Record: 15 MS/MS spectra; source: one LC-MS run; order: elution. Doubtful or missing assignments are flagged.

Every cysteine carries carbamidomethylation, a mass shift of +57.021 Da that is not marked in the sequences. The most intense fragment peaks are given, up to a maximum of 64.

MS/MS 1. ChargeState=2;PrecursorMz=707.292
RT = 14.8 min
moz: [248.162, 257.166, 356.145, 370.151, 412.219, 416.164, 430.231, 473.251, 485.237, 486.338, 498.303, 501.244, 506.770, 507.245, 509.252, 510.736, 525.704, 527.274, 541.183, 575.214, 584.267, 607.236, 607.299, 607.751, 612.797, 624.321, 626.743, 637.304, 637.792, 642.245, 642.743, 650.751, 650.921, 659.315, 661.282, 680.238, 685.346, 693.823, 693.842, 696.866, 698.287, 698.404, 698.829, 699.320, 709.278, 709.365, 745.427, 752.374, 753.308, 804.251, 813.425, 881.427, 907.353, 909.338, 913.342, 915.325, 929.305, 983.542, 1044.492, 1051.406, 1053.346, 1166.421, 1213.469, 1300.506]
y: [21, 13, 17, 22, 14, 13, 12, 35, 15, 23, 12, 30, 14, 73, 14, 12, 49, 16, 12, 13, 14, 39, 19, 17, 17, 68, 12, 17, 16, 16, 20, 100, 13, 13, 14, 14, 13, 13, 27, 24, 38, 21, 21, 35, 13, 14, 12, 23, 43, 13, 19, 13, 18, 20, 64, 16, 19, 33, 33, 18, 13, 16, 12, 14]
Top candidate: ISYHCMDSGDTK
Match probability: 0.99
Other possibilities: none
Observed mass: 1412.569 Da
Fragment ions: {"248.162": "y2", "473.251": "a4", "501.244": "b4", "507.245": "y5", "525.704": "y9²⁺", "607.236": "y10²⁺", "642.245": "y11-NH3²⁺", "642.743": "y11-NH3²⁺+i", "650.751": "y11²⁺", "661.282": "b5", "698.287": "prec-H2O²⁺", "753.308": "y7", "907.353": "b7", "913.342": "y8", "1051.406": "b9", "1166.421": "b10", "1213.469": "y10", "1300.506": "y11"}

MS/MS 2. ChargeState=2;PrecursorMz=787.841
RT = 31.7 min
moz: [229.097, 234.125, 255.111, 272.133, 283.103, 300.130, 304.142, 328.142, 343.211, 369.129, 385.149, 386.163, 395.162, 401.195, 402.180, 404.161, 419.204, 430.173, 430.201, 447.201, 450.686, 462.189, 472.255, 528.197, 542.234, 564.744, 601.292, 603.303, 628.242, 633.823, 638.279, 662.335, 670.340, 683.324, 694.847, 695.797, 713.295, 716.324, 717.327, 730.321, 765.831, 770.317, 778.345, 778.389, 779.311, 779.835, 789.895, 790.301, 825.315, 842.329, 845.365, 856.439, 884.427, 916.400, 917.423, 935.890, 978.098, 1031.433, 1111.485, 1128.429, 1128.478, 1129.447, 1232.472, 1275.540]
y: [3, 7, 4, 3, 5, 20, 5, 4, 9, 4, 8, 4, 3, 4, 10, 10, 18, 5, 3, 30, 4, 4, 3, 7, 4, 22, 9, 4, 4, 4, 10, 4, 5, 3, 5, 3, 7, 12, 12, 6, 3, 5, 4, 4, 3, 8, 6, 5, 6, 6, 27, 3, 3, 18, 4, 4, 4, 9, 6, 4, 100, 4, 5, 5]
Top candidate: ANNFPDAEDEEPAR
Match probability: 0.99
Other possibilities: none
Observed mass: 1573.667 Da
Fragment ions: {"272.133": "a3", "283.103": "b3-NH3", "300.130": "b3", "343.211": "y3", "419.204": "a4", "430.173": "b4-NH3", "447.201": "b4", "472.255": "y4", "528.197": "internal PDAED", "564.744": "y10²⁺", "601.292": "y5", "638.279": "y11²⁺", "713.295": "b7-NH3", "716.324": "y6", "730.321": "b7", "842.329": "b8-NH3", "845.365": "y7", "916.400": "y8", "1031.433": "y9", "1128.478": "y10", "1232.472": "b11", "1275.540": "y11"}

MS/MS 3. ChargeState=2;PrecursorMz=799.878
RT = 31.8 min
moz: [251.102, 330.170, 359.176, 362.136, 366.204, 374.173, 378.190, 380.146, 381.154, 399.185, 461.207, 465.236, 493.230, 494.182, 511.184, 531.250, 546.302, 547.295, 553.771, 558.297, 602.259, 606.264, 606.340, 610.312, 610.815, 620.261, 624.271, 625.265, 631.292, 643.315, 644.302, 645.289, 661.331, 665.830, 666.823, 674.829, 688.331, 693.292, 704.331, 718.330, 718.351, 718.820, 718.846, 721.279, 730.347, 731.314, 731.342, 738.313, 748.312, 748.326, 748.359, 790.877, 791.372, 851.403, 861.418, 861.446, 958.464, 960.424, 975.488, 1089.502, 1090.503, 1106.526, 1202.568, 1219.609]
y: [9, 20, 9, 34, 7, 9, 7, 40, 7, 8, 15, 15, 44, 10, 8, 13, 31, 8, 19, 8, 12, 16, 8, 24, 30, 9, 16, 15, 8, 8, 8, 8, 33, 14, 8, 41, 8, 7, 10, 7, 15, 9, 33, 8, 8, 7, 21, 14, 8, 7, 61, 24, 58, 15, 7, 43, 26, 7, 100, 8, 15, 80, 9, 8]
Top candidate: YSELMNLSDRNEK
Match probability: 0.99
Other possibilities: none
Observed mass: 1597.741 Da
Fragment ions: {"251.102": "b2", "359.176": "internal LMN", "362.136": "b3-H2O", "374.173": "internal ELM", "380.146": "b3", "461.207": "internal SELM", "465.236": "a4", "493.230": "b4", "546.302": "y4", "553.771": "y9²⁺", "606.264": "b5-H2O", "610.312": "y10²⁺", "610.815": "y10²⁺+i", "624.271": "b5", "643.315": "y5-H2O", "644.302": "y5-NH3", "661.331": "y5", "665.830": "y11-H2O²⁺", "674.829": "y11²⁺", "718.351": "y12²⁺", "721.279": "b6-NH3", "730.347": "y6-H2O", "731.342": "y6-NH3", "738.313": "b6", "748.359": "y6", "790.877": "prec-H2O²⁺", "791.372": "prec-NH3²⁺", "851.403": "b7", "861.446": "y7", "958.464": "y8-NH3", "975.488": "y8", "1089.502": "y9-NH3", "1106.526": "y9", "1202.568": "y10-NH3", "1219.609": "y10"}

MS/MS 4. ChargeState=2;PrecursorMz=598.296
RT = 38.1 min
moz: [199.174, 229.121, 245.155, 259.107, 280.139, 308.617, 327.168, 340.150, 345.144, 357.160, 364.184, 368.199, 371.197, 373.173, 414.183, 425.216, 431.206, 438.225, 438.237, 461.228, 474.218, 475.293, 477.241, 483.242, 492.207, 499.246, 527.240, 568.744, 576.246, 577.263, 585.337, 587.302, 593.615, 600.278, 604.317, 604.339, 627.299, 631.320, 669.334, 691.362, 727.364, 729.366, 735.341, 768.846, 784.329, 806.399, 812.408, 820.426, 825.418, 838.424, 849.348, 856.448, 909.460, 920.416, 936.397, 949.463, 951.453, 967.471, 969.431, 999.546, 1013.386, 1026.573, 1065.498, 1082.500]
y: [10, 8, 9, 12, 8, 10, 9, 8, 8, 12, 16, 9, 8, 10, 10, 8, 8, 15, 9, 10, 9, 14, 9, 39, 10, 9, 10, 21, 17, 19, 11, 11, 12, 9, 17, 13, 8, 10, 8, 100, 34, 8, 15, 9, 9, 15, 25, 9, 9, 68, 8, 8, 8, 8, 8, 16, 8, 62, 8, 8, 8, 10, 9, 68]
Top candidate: LDEFSEQLSK
Match probability: 0.99
Other possibilities: none
Observed mass: 1194.577 Da
Fragment ions: {"229.121": "b2", "340.150": "b3-H2O", "475.293": "y4", "492.207": "internal FSEQ", "587.302": "y5-NH3", "604.339": "y5", "691.362": "y6", "820.426": "y7-H2O", "838.424": "y7", "849.348": "b7", "949.463": "y8-H2O", "967.471": "y8", "1082.500": "y9"}

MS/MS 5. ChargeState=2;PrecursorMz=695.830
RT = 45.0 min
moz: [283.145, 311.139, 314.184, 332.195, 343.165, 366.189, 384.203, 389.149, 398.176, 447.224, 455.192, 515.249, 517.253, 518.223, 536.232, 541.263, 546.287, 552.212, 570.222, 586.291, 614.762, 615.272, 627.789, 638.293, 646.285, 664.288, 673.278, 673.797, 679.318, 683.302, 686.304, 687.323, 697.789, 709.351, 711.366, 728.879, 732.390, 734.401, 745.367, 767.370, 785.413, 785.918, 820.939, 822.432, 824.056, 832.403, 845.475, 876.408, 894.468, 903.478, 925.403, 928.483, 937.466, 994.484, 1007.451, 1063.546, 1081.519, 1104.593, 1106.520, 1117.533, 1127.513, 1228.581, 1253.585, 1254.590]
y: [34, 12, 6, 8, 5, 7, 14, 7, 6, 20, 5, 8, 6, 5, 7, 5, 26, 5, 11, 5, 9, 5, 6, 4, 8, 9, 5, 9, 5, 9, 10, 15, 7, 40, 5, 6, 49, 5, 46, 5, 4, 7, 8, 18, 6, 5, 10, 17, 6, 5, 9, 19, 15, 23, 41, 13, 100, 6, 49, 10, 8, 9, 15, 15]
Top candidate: HFVMMPEAMAAR
Match probability: 0.90
Other possibilities: none
Observed mass: 1389.645 Da
Fragment ions: {"366.189": "b3-H2O", "384.203": "b3", "515.249": "b4", "646.285": "b5", "745.367": "y7", "876.408": "y8", "925.403": "b8-H2O", "1007.451": "y9", "1106.520": "y10", "1253.585": "y11", "1254.590": "y11+i"}

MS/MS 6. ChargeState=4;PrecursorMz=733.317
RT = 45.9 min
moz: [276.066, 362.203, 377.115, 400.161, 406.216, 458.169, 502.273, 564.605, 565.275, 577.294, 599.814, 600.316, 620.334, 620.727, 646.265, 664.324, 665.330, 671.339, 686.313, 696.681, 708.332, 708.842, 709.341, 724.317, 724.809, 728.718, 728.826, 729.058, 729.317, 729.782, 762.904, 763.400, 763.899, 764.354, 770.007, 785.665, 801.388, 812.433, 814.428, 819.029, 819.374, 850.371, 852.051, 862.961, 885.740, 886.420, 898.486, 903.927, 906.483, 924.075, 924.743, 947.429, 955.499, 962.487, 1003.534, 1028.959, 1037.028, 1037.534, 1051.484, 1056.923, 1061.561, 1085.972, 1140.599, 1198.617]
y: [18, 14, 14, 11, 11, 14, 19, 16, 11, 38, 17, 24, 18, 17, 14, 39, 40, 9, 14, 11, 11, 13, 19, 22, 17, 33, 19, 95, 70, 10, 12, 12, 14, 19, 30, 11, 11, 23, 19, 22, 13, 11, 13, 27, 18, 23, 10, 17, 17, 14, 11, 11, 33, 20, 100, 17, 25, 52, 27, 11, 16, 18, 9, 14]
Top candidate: CDTVFHDYSDFQNHIYSHSSQTNK
Match probability: 0.99
Other possibilities: none
Observed mass: 2929.239 Da
Fragment ions: {"276.066": "b2", "362.203": "y3", "377.115": "b3", "400.161": "internal FHD", "458.169": "b4-H2O", "577.294": "y5", "620.727": "b10²⁺", "664.324": "y6", "708.332": "y12²⁺", "724.317": "y18³⁺", "728.826": "prec-H2O⁴⁺", "729.058": "prec-NH3⁴⁺", "770.007": "y19³⁺", "801.388": "y7", "819.029": "y20³⁺", "852.051": "y21³⁺", "885.740": "y22³⁺", "924.075": "y23³⁺", "1051.484": "y9", "1056.923": "b17-NH3²⁺", "1085.972": "y18²⁺"}

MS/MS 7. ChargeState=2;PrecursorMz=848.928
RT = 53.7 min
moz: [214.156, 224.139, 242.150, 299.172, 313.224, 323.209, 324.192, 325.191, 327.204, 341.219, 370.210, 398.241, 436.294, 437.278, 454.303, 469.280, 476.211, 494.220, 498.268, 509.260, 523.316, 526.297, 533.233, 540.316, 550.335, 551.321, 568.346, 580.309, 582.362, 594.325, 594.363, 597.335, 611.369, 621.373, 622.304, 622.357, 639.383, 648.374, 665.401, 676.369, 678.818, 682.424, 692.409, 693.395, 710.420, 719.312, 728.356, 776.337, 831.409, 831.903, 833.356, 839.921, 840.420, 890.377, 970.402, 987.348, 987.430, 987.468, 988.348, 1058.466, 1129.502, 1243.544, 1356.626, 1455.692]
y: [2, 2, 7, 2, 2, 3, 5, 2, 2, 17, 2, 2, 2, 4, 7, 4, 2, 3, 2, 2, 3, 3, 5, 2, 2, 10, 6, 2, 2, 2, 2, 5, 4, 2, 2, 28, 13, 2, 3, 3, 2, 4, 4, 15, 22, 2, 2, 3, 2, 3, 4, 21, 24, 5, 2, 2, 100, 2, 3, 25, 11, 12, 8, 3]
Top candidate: QLVLNAAPGGGWGGEDR
Match probability: 0.99
Other possibilities: none
Observed mass: 1695.841 Da
Fragment ions: {"214.156": "a2", "224.139": "b2-H2O", "242.150": "b2", "299.172": "internal LNA", "313.224": "a3", "323.209": "b3-H2O", "324.192": "b3-NH3", "327.204": "internal VLN", "341.219": "b3", "370.210": "internal LNAA", "398.241": "internal VLNA", "436.294": "b4-H2O", "437.278": "b4-NH3", "454.303": "b4", "476.211": "y4", "494.220": "y10²⁺", "533.233": "y5", "550.335": "b5-H2O", "551.321": "b5-NH3", "568.346": "b5", "621.373": "b6-H2O", "622.357": "b6-NH3", "639.383": "b6", "678.818": "y14²⁺", "682.424": "a7", "692.409": "b7-H2O", "693.395": "b7-NH3", "710.420": "b7", "719.312": "y6", "728.356": "y15²⁺", "776.337": "y7", "833.356": "y8", "839.921": "prec-H2O²⁺", "840.420": "prec-H2O²⁺+i", "890.377": "y9", "970.402": "y10-NH3", "987.430": "y10", "1058.466": "y11", "1129.502": "y12", "1243.544": "y13", "1356.626": "y14", "1455.692": "y15"}

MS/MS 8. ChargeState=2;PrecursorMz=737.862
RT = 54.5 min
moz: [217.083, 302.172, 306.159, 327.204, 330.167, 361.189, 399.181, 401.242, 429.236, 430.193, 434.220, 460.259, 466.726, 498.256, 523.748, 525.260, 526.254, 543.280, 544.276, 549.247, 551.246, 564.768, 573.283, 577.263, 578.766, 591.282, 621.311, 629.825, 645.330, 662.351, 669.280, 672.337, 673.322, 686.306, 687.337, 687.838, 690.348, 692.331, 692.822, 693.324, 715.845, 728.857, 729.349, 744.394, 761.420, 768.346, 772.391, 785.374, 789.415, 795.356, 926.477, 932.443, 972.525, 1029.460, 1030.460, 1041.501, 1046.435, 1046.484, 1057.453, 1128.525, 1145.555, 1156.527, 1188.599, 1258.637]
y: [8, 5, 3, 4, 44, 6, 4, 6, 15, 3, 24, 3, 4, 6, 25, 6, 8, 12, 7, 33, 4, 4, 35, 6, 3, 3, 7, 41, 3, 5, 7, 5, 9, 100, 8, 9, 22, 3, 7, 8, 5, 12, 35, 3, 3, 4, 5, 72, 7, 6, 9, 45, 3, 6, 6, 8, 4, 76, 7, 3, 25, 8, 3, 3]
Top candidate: TDIVNFVHDQMR
Match probability: 0.99
Other possibilities: none
Observed mass: 1473.709 Da
Fragment ions: {"217.083": "b2", "302.172": "a3", "306.159": "y2", "327.204": "internal IVN", "330.167": "b3", "361.189": "internal VNF", "401.242": "a4", "429.236": "b4", "434.220": "y3", "460.259": "internal VNFV", "466.726": "y7²⁺", "523.748": "y8²⁺", "526.254": "b5-NH3", "543.280": "b5", "549.247": "y4", "564.768": "y9-NH3²⁺", "573.283": "y9²⁺", "621.311": "y10-NH3²⁺", "629.825": "y10²⁺", "662.351": "a6", "669.280": "y5-NH3", "672.337": "b6-H2O", "673.322": "b6-NH3", "686.306": "y5", "687.337": "y11²⁺", "687.838": "y11²⁺+i", "690.348": "b6", "728.857": "prec-H2O²⁺", "729.349": "prec-NH3²⁺", "761.420": "a7", "768.346": "y6-NH3", "772.391": "b7-NH3", "785.374": "y6", "789.415": "b7", "926.477": "b8", "932.443": "y7", "1029.460": "y8-NH3", "1030.460": "y8-NH3+i", "1041.501": "b9", "1046.484": "y8", "1128.525": "y9-NH3", "1145.555": "y9", "1258.637": "y10"}

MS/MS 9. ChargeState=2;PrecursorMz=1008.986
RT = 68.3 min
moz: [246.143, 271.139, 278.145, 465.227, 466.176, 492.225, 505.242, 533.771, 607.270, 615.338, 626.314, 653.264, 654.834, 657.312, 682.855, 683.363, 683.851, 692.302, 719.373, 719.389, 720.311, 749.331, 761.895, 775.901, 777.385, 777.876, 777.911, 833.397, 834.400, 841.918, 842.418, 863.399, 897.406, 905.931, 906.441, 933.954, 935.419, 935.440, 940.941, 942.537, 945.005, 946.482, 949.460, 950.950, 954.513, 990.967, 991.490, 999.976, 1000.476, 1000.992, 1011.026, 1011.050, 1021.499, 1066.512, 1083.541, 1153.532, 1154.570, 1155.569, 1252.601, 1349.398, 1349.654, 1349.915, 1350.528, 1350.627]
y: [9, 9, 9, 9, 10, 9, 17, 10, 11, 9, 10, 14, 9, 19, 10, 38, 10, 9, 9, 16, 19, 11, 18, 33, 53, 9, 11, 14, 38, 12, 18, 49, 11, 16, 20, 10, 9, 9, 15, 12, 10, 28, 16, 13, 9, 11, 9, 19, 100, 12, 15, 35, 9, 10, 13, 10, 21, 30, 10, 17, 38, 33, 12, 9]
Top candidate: QAAAYGFGVMGMNGGPVYAR
Match probability: 0.90
Other possibilities: none
Observed mass: 2015.957 Da
Fragment ions: {"271.139": "b3", "505.242": "b5", "626.314": "y12²⁺", "692.302": "b7-NH3", "719.389": "y7", "749.331": "b8-NH3", "999.976": "prec-H2O²⁺", "1000.476": "prec-NH3²⁺", "1021.499": "y10"}

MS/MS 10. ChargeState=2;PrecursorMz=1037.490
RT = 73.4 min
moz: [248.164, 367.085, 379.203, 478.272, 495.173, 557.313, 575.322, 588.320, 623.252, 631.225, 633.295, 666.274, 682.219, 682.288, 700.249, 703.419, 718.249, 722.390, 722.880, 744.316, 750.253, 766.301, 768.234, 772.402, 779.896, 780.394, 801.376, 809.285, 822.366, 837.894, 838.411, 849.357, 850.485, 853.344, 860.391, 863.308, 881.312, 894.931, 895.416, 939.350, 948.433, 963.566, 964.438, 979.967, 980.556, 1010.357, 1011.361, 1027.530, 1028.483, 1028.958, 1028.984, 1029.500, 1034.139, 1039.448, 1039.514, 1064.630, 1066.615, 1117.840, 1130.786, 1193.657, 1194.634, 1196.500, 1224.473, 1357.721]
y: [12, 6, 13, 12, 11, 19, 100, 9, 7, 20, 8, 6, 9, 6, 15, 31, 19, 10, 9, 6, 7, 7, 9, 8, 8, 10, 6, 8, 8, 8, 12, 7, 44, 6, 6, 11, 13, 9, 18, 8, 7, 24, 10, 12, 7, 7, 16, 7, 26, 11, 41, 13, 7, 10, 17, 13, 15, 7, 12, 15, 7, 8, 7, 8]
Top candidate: DGIDDDSYETIFKPVMTK
Match probability: 0.99
Other possibilities: none
Observed mass: 2072.965 Da
Fragment ions: {"248.164": "y2", "379.203": "y3", "478.272": "y4", "495.173": "internal DSYE", "557.313": "y5-H2O", "575.322": "y5", "588.320": "y10-H2O²⁺", "631.225": "b6", "700.249": "b7-H2O", "703.419": "y6", "718.249": "b7", "722.390": "y12²⁺", "779.896": "y13²⁺", "780.394": "y13²⁺+i", "850.485": "y7", "863.308": "b8-H2O", "881.312": "b8", "894.931": "y15²⁺", "963.566": "y8", "964.438": "b17²⁺", "979.967": "y17²⁺", "1010.357": "b9", "1028.483": "prec-H2O²⁺", "1028.984": "prec-NH3²⁺", "1064.630": "y9", "1193.657": "y10", "1196.500": "a11", "1224.473": "b11"}

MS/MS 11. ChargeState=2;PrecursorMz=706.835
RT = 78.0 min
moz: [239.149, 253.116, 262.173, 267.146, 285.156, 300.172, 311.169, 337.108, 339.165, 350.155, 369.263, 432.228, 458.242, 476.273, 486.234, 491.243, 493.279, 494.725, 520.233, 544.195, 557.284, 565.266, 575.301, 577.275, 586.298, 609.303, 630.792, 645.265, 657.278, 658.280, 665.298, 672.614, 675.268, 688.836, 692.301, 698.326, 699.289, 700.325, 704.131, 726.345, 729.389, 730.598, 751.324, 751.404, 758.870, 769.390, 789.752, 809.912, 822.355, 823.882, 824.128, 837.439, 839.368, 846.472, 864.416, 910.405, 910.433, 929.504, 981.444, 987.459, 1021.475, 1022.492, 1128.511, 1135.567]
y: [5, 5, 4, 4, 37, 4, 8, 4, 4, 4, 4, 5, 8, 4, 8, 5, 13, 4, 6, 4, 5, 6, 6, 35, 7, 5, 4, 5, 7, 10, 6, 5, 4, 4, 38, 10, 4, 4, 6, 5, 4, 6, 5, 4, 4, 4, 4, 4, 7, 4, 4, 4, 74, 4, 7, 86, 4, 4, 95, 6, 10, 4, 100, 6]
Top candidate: NGIFAAFESWDR
Match probability: 0.90
Other possibilities: none
Observed mass: 1411.655 Da
Fragment ions: {"267.146": "b3-H2O", "285.156": "b3", "432.228": "b4", "486.234": "b5-NH3", "675.268": "y5-NH3", "692.301": "y5", "698.326": "prec-NH3²⁺", "839.368": "y6", "910.405": "y7", "981.444": "y8", "1128.511": "y9"}

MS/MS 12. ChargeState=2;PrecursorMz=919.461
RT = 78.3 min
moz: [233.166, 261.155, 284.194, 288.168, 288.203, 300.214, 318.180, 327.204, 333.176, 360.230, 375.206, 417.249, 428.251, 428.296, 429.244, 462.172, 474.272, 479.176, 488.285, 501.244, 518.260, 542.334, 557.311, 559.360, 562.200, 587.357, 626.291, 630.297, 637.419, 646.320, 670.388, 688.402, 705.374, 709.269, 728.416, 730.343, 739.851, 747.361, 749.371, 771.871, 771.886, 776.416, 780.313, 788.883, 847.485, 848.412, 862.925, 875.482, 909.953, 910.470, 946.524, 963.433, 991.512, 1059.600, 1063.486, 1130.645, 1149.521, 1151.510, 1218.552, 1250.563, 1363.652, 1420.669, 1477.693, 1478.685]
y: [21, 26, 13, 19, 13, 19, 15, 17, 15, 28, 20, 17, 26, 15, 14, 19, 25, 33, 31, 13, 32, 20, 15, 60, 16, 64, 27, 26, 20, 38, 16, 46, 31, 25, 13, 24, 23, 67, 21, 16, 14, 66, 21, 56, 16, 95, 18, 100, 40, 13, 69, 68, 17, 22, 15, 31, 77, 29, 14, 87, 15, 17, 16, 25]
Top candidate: LFVGGLTWDTTQDDLR isolated at M+1
Match probability: 0.90
Other possibilities: none
Observed mass: 1836.907 Da (M+1 peak)
Fragment ions: {"233.166": "a2", "288.203": "y2", "327.204": "internal VGGL", "360.230": "b3", "417.249": "b4", "474.272": "b5", "518.260": "y4", "559.360": "a6", "587.357": "b6", "646.320": "y5", "670.388": "b7-H2O", "688.402": "b7", "730.343": "y6-NH3", "747.361": "y6", "788.883": "y14²⁺", "848.412": "y7", "909.953": "prec-H2O²⁺", "963.433": "y8", "1149.521": "y9", "1250.563": "y10", "1363.652": "y11", "1420.669": "y12", "1477.693": "y13", "1478.685": "y13+i"}

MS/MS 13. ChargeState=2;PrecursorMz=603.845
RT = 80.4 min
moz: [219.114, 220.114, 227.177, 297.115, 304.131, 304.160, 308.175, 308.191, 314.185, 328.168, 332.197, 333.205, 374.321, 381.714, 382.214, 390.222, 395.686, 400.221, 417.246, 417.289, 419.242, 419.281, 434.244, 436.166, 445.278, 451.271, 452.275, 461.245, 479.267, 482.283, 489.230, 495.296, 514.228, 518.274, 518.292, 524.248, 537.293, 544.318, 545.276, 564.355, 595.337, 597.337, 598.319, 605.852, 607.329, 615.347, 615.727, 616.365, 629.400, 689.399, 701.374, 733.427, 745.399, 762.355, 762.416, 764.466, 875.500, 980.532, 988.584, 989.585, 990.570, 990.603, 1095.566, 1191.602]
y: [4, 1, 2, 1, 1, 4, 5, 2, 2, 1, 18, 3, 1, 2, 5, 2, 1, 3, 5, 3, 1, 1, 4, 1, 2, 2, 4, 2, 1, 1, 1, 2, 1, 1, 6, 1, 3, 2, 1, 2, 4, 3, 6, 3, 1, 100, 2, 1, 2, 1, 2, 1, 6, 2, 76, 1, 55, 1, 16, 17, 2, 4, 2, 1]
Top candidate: AFLLFPTLER
Match probability: 0.50
Other possibilities: AFLLFPTIER [0.50]
Observed mass: 1205.675 Da
Fragment ions, assuming the first: {"219.114": "b2", "227.177": "internal LL", "304.160": "y2", "308.175": "y5²⁺", "314.185": "b3-H2O", "332.197": "b3", "381.714": "y6²⁺", "400.221": "y3-NH3", "417.246": "y3", "417.289": "a4", "445.278": "b4", "518.292": "y4", "595.337": "prec-NH3²⁺", "597.337": "y5-H2O", "598.319": "y5-NH3", "615.347": "y5", "689.399": "b6", "745.399": "y6-NH3", "762.416": "y6", "875.500": "y7", "988.584": "y8", "989.585": "y8+i"}

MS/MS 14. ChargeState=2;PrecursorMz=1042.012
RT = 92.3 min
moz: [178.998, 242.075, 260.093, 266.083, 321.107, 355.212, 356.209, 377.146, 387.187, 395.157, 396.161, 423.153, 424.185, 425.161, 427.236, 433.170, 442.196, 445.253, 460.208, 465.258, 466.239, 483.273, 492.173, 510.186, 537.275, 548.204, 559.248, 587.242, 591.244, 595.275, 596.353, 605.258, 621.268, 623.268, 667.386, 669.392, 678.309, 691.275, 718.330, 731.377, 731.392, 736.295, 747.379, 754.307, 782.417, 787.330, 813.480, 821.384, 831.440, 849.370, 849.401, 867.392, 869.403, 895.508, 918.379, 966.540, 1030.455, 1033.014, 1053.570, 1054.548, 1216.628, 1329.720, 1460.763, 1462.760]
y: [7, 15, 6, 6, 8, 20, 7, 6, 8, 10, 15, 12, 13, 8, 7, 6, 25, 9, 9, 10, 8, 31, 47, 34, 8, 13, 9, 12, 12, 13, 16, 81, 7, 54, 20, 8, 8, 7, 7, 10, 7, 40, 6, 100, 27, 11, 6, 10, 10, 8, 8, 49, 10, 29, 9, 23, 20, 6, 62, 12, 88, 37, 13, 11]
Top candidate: DSGYSLMIYSALDAIQHAK
Match probability: 0.99
Other possibilities: none
Observed mass: 2082.009 Da
Fragment ions: {"242.075": "b3-H2O", "355.212": "y3", "387.187": "internal SALD", "395.157": "a4", "423.153": "b4", "445.253": "internal SLMI", "465.258": "y4-H2O", "466.239": "y4-NH3", "483.273": "y4", "492.173": "b5-H2O", "510.186": "b5", "595.275": "a6", "596.353": "y5", "605.258": "b6-H2O", "623.268": "b6", "667.386": "y6", "736.295": "b7-H2O", "754.307": "b7", "782.417": "y7", "867.392": "b8", "895.508": "y8", "966.540": "y9", "1030.455": "b9", "1033.014": "prec-H2O²⁺", "1053.570": "y10", "1216.628": "y11", "1329.720": "y12", "1460.763": "y13"}

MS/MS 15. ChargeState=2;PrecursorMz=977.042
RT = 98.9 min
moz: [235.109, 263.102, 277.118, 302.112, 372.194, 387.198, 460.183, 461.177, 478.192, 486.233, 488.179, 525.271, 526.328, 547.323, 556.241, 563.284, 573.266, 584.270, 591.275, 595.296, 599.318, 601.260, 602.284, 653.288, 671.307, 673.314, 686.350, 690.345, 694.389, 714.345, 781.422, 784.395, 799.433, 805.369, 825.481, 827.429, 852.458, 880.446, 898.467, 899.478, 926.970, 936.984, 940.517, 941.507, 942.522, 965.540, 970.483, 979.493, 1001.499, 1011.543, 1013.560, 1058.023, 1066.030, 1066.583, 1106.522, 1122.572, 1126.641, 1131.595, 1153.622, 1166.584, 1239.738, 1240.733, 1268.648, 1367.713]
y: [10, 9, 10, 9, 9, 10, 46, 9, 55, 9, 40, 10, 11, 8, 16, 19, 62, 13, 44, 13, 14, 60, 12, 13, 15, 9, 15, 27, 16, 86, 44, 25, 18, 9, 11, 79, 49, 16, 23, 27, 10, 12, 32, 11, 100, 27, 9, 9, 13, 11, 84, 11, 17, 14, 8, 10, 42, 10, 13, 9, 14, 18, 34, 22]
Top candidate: DWADILLIAPLDANTLAK
Match probability: 0.90
Other possibilities: none
Observed mass: 1952.069 Da
Fragment ions: {"302.112": "b2", "460.183": "a4", "486.233": "internal WADI", "488.179": "b4", "573.266": "a5", "601.260": "b5", "686.350": "a6", "714.345": "b6", "799.433": "a7", "827.429": "b7", "940.517": "b8", "942.522": "y9", "1011.543": "b9", "1013.560": "y10", "1126.641": "y11", "1239.738": "y12", "1240.733": "y12+i"}

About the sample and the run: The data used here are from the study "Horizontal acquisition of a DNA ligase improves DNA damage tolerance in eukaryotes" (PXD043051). Derived from Adineta vaga. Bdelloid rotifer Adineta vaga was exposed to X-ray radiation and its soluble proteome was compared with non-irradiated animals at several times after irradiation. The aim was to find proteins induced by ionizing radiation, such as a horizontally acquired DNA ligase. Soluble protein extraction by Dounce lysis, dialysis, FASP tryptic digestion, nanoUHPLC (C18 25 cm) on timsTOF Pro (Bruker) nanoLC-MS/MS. Sample conditions: material: whole animal soluble protein extract. Cleaved with trypsin. Acquired on timsTOF Pro.